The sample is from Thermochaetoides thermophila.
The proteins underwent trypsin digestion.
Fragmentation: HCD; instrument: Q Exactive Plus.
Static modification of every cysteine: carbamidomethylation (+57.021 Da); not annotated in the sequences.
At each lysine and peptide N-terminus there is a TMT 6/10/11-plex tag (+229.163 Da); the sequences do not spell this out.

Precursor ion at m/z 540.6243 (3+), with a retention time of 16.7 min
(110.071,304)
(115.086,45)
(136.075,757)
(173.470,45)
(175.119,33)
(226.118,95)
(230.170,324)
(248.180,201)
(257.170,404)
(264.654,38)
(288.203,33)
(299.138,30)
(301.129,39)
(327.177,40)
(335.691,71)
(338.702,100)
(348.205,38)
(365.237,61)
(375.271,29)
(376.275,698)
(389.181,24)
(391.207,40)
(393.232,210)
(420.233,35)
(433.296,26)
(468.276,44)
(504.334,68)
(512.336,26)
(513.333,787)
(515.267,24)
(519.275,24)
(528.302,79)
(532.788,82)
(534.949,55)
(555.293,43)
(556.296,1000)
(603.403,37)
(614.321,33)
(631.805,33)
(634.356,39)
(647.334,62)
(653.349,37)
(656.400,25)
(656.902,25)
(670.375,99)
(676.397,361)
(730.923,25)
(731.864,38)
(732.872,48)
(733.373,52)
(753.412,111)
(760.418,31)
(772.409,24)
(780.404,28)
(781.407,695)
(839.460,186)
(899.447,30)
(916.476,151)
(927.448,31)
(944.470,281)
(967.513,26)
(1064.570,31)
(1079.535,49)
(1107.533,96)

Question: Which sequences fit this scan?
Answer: YYPQYYHK
Confidence: confident
Lower-ranked matches: none

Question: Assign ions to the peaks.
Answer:
ion	m/z
H immonium	110.071
Y immonium	136.075
internal-PQ	226.118
intact tag	230.170
y2^2+	257.170
internal-YH	301.129
y3^2+	338.702
a1	365.237
y1	376.275
internal-YPQ	389.181
b1	393.232
y4^2+	420.233
y2	513.333
a2	528.302
y6^2+	532.788
prec-NH3^3+	534.949
b2	556.296
y7^2+	614.321
b3	653.349
y3	676.397
a4	753.412
b4	781.407
y4	839.460
a5	916.476
b5-NH3	927.448
b5	944.470
y5	967.513
y6	1064.570
a6	1079.535
b6	1107.533